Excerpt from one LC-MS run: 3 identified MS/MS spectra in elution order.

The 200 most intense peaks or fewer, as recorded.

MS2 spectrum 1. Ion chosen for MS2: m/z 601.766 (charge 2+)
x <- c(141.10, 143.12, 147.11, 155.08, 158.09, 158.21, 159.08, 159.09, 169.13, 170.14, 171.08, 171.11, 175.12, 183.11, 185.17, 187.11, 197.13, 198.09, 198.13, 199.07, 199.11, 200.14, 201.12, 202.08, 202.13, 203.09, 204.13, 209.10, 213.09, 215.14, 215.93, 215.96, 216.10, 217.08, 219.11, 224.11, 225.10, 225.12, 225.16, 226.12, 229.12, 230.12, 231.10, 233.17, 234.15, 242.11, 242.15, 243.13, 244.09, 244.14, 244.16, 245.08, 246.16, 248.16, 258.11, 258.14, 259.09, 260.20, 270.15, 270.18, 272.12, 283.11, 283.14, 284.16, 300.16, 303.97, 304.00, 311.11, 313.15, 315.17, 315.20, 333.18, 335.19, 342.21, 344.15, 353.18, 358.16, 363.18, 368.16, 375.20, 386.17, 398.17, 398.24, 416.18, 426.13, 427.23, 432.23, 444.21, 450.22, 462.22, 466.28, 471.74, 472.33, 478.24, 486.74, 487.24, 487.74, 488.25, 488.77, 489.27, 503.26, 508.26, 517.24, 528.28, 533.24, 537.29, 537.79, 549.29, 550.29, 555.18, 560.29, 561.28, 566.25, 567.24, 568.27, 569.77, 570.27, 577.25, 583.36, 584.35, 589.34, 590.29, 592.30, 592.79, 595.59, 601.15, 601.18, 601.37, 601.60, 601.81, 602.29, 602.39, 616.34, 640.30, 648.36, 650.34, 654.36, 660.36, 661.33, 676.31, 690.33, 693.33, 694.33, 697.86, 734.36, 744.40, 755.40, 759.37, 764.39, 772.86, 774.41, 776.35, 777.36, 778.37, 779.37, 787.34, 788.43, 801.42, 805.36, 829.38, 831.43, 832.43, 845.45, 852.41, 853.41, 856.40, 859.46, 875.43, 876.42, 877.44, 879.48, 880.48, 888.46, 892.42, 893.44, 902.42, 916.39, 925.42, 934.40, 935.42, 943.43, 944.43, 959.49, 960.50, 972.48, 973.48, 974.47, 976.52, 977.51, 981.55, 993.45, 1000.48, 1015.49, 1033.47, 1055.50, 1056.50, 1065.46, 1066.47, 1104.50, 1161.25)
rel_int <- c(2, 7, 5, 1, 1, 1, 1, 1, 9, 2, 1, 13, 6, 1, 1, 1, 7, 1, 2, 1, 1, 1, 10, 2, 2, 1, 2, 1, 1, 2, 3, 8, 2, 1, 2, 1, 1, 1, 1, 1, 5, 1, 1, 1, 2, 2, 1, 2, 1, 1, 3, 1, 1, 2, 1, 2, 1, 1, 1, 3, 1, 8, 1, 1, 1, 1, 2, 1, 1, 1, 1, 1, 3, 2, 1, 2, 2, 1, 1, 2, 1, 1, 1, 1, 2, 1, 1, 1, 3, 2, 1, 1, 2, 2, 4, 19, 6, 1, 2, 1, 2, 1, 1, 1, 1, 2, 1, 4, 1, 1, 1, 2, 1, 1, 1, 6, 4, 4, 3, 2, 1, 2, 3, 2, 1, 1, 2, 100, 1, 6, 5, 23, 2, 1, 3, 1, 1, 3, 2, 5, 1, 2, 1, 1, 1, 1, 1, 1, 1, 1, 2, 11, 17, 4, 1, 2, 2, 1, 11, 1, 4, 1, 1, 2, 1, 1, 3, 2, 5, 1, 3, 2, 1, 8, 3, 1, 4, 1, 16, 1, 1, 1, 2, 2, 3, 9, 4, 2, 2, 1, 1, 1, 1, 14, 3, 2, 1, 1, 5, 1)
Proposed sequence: M[Oxidation]YDEVVDTSK
Confidence in the match: 0.90
PTMs: oxidation on M1 | Calculated monoisotopic mass: 1201.5173 Da | Matched intensity: 9% | Organism: Bos taurus | Observed mass: 1201.517 Da | Order not shown by the fragments: none
Ions assigned: y8 (892.42) | a2 (283.11) | precursor-CH4SO^2 (569.77) | y1 (147.11) | precursor-CH4SO^2 iso1 (570.27) | y5 (549.29) | y9 (1055.50) | y4 (450.22) | y3 (335.19) | y6 (648.36) | y2 (234.15) | b3 (426.13) | y9 iso1 (1056.50) | y5 iso1 (550.29) | b2 (311.11) | b4 (555.18)
Apparently also in the isolation window: VAVEEVDEEGK (2+), giving b2 (171.11) | y2 (204.13) | b3 (270.18) | y3 (333.18) | y4 (462.22) | y5 (577.25) | y6 (676.31) | y7 (805.36) | y8 (934.40) | y9 (1033.47) | y10 (1104.50)

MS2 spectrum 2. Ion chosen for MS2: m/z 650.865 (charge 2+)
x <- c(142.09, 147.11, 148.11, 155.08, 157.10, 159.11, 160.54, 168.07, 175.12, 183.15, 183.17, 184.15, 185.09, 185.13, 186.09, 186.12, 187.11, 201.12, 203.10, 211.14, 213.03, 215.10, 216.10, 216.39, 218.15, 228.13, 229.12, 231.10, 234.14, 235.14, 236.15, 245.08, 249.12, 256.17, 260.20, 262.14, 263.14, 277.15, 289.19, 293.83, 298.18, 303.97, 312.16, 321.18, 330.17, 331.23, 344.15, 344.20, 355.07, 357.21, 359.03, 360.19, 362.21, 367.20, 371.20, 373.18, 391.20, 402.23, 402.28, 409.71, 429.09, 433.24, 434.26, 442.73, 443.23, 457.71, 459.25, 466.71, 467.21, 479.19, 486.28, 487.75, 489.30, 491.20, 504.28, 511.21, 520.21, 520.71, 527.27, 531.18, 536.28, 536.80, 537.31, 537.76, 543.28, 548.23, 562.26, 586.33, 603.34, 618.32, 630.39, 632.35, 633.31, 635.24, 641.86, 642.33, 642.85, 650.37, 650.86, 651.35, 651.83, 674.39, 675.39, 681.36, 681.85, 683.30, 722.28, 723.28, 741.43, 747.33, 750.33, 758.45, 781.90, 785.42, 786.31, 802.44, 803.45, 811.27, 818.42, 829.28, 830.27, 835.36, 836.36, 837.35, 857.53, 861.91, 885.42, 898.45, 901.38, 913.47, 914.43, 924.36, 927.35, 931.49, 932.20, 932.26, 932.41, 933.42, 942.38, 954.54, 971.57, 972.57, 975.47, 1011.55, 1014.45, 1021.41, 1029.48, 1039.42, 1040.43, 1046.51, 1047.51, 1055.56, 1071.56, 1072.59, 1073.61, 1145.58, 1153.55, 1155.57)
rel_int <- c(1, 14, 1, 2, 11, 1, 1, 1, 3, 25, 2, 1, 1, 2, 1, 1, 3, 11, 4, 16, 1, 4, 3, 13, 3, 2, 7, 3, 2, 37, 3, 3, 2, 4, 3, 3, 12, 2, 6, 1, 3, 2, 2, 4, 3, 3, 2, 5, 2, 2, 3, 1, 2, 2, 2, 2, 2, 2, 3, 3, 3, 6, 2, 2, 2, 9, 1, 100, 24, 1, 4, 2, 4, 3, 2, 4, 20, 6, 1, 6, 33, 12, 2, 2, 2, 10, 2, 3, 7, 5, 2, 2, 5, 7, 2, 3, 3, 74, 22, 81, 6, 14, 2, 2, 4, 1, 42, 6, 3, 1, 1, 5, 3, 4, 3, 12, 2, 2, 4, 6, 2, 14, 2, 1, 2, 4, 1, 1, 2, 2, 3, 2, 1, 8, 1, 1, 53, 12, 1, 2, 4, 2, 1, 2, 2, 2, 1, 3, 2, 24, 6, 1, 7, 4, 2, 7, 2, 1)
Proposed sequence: DLTNVQNLQKK
Confidence in the match: 0.90
PTMs: none | Calculated monoisotopic mass: 1299.7147 Da | Matched intensity: 9% | Organism: Bos taurus | Observed mass: 1299.715 Da | Order not shown by the fragments: D1-L2, N7-L8, Q9-K10
Ions assigned: precursor^2 (650.86) | y1 (147.11) | a2 (201.12) | b2 (229.12) | y6 (758.45) | y9 (1072.59) | y8 (971.57) | y8^2 (486.28) | b3 (330.17) | y6-NH3 (741.43) | y7 (857.53) | b3-H2O (312.16) | precursor-H2O^2 (641.86) | b5 (543.28) | y8-NH3 (954.54) | y8 iso1 (972.57) | y5 (630.39) | b8 (898.45) | y1 iso1 (148.11)
Apparently also in the isolation window: GVVDEQANSAALK (2+), giving b2 (157.10) | b3 (256.17) | y2 (260.20) | y3 (331.23) | y5 (489.30) | y6 (603.34) | y7 (674.39) | y8 (802.44) | y9 (931.49) | y10 (1046.51) | y11 (1145.58) | b12 (1155.57)

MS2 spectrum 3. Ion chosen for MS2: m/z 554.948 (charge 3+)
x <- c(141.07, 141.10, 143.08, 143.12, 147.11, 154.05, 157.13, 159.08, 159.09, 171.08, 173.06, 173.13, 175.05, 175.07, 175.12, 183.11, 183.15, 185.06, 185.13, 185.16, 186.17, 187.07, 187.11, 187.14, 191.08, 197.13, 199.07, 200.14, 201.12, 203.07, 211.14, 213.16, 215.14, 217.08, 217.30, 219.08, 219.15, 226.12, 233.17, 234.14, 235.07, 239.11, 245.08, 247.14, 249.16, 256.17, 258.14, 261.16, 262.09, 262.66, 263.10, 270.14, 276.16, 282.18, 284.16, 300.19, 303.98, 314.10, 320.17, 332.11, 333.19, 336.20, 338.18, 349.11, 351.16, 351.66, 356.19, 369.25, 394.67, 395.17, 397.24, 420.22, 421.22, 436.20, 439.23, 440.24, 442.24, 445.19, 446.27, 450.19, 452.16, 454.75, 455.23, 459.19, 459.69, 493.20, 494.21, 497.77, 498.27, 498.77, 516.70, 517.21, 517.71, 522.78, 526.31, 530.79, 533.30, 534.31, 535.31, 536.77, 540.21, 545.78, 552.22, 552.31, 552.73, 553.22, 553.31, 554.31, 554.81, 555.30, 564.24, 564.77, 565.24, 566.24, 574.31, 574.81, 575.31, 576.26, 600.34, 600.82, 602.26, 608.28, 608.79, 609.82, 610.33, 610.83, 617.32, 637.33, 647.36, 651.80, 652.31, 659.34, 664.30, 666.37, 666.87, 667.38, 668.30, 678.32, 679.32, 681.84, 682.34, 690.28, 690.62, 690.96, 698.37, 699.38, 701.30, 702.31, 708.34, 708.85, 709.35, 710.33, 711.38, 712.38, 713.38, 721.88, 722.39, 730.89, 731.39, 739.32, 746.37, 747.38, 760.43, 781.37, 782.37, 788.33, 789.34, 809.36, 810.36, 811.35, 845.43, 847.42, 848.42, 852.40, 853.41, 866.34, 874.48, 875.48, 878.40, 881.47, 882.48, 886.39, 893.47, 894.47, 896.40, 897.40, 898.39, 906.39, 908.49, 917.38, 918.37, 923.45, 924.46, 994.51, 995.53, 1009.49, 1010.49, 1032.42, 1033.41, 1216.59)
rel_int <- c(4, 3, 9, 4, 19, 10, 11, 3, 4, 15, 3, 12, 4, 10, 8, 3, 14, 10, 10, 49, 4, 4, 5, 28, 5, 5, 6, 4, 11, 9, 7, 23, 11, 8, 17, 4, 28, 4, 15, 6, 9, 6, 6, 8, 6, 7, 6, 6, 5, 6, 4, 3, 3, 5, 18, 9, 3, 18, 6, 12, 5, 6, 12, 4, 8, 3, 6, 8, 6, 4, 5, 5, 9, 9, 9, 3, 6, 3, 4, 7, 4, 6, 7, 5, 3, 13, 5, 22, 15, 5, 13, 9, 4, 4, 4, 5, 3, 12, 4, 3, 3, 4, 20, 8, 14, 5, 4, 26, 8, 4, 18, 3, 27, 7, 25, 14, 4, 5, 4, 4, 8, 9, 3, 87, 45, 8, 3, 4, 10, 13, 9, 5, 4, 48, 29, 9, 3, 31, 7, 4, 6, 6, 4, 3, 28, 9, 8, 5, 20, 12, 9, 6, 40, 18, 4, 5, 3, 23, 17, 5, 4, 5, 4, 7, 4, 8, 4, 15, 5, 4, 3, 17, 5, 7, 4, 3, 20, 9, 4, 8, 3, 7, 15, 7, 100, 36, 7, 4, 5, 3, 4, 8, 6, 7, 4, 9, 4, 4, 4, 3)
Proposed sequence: DSEIASTRDELLSAR
Confidence in the match: 0.90
PTMs: none | Calculated monoisotopic mass: 1661.8220 Da | Matched intensity: 20% | Observed mass: 1661.822 Da | Order not shown by the fragments: D1-S2, T7-L11, S13-A14
Ions assigned: y11^2 (609.82) | y12^2 (666.37) | y11^2 iso1 (610.33) | y12^2 iso1 (666.87) | y10^2 (574.31) | y13^2 (730.89) | b3-H2O (314.10) | y13^2 iso1 (731.39) | y10^2 iso1 (574.81) | b3 (332.11) | a2 (175.07) | b2-H2O (185.06) | b2 (203.07) | y12^2 iso2 (667.38) | y11^2 iso2 (610.83) | y1 (175.12) | y3 (333.19) | y9^2 (530.79) | y13-H2O^2 (721.88) | y11-H2O^2 (600.82) | y4 (446.27) | y10^2 iso2 (575.31) | b4 (445.19) | y13-H2O^2 iso1 (722.39)

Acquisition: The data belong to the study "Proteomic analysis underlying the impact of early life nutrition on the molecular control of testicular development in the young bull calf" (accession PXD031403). The sample material stems from Bos taurus. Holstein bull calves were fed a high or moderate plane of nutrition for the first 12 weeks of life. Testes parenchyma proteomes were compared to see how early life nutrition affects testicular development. Sample conditions: material: testes parenchyma. Digestion was done with trypsin. Spectra from Q Exactive, fragmentation method HCD.